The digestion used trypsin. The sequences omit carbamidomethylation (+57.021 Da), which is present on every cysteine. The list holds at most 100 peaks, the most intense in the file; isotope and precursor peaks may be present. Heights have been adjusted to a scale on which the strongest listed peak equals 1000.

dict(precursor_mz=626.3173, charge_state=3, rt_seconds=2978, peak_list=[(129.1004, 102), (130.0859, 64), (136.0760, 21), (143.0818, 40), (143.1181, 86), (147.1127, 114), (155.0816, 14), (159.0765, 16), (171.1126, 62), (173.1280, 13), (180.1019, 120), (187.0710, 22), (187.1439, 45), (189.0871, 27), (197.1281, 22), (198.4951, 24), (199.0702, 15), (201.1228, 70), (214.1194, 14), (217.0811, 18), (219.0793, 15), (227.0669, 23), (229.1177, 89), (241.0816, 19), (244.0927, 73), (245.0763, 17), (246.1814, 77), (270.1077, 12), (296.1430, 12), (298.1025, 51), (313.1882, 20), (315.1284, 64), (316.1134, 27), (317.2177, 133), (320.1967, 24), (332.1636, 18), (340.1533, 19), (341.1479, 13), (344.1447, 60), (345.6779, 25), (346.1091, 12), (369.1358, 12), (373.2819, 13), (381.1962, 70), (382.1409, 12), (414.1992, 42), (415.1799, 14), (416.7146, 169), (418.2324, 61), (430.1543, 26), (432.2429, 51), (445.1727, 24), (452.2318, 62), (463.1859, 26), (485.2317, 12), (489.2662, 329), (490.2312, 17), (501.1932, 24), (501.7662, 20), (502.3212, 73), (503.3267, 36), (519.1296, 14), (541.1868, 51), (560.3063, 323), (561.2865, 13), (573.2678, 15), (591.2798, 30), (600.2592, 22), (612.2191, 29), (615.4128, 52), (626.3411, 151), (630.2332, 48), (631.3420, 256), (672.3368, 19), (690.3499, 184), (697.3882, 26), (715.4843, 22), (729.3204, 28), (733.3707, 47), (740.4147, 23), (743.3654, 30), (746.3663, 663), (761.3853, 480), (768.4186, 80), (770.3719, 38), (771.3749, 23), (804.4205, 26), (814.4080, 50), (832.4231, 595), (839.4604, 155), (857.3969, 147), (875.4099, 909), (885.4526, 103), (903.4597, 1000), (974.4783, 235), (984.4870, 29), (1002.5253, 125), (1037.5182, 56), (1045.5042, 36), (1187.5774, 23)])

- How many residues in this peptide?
  19 residues in total.

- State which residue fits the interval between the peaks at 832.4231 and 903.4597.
  The observed gap, 71.0366, agrees with the residue mass of alanine (A), 71.0371.

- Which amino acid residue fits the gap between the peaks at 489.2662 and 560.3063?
  With a residue mass of 71.0371, alanine (A) matches the gap of 71.0401.

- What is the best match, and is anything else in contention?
  KVM(ox)DTVAAAVEDAAGDAVK, probability 99%

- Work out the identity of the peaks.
  y_1-H2O at 129.1004 | y_1-NH3 at 130.0859 | internal-AA at 143.0818 | internal-VA-CO at 143.1181 | y_1 at 147.1127 | internal-DA-CO at 159.0765 | internal-VA at 171.1126 | internal-TV-CO at 173.1280 | internal-DA at 187.0710 | internal-DT-CO at 189.0871 | internal-DT-H2O at 199.0702 | internal-TV at 201.1228 | internal-AAA at 214.1194 | internal-DT at 217.0811 | internal-ED-H2O at 227.0669 | internal-VE at 229.1177 | internal-AGD at 244.0927 | internal-ED at 245.0763 | y_2 at 246.1814 | b_5++ at 296.1430 | internal-EDA-H2O at 298.1025 | internal-VAAA at 313.1882 | internal-DAAG at 315.1284 | internal-EDA at 316.1134 | y_3 at 317.2177 | internal-VED at 344.1447 | b_6++ at 345.6779 | b_7++ at 381.1962 | internal-AVED at 415.1799 | b_8++ at 416.7146 | y_4 at 432.2429 | b_9++ at 452.2318 | internal-VM(ox)DT at 463.1859 | y_5 at 489.2662 | b_4 at 490.2312 | b_10++ at 501.7662 | y_6 at 560.3063 | b_5-H2O at 573.2678 | b_5 at 591.2798 | y_7 at 631.3420 | b_6-H2O at 672.3368 | b_6 at 690.3499 | b_7-CH4SO at 697.3882 | y_8 at 746.3663 | b_7 at 761.3853 | b_8-CH4SO at 768.4186 | b_8-H2O at 814.4080 | b_8 at 832.4231 | b_9-CH4SO at 839.4604 | y_9-H2O at 857.3969 | y_9 at 875.4099 | b_9-H2O at 885.4526 | b_9 at 903.4597 | y_10 at 974.4783 | b_10 at 1002.5253

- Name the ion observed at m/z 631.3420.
  The ion at m/z 631.3420 is y_7, corresponding to the last 7 residues (AAGDAVK), charge 1+.